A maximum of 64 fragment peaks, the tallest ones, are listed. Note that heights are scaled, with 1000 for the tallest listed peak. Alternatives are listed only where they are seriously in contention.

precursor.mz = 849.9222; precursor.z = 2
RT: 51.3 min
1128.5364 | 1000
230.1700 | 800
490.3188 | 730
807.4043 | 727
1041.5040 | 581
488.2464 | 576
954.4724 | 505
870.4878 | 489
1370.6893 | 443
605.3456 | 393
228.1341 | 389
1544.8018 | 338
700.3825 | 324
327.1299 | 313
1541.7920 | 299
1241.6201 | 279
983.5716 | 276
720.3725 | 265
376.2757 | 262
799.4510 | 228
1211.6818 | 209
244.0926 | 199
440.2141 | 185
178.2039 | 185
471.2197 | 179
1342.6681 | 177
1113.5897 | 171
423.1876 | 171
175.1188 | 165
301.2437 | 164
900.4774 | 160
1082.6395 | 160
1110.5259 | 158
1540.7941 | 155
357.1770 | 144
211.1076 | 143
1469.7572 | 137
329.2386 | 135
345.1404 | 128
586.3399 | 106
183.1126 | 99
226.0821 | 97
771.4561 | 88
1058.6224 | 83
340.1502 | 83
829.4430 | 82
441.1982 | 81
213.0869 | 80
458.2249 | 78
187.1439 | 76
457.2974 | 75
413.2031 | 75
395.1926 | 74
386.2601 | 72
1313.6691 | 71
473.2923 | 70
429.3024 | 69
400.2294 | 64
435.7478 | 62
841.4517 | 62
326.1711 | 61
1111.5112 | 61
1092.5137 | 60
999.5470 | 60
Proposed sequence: LNETLSSFSDDNK[TMT6plex], probability 0.99
Mods: a TMT 6/10/11-plex tag on K13 | Monoisotopic mass: 1697.8311 Da | Intensity explained: 55% | Bonds covered: 11 of 12 | Source protein: Ubiquitin carboxyl-terminal hydrolase 47 (Usp47, Q8BY87) | Protein positions: 1098-1110 | Observed mass: 1697.830 Da
Explained peaks: 1128.5364 y8, 230.1700 tag ion, 490.3188 y2, 807.4043 y5, 1041.5040 y7, 954.4724 y6, 605.3456 y3, 228.1341 b2, 327.1299 int(NET-H2O), 1241.6201 y9, 720.3725 y4, 376.2757 y1, 244.0926 int(NE), 440.2141 b4-H2O, 1342.6681 y10, 1110.5259 y8-H2O, 357.1770 b3, 211.1076 b2-NH3, 345.1404 int(NET), 226.0821 int(NE-H2O), 340.1502 b3-NH3, 441.1982 b4-NH3, 458.2249 b4, 473.2923 y2-NH3, 1111.5112 y8-NH3

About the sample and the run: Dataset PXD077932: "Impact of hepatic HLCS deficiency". The material is from Mus musculus. Sample conditions: run type: fraction series; material: liver; genotype: Hlcs floxed; time: 24 h fasted; tmt mix: eGFP-injected control and iCre-injected Hlcs liver knockout; fraction: 22. For digestion, trypsin was used. Peptides were fragmented with HCD and the spectra were recorded on Orbitrap Fusion Lumos.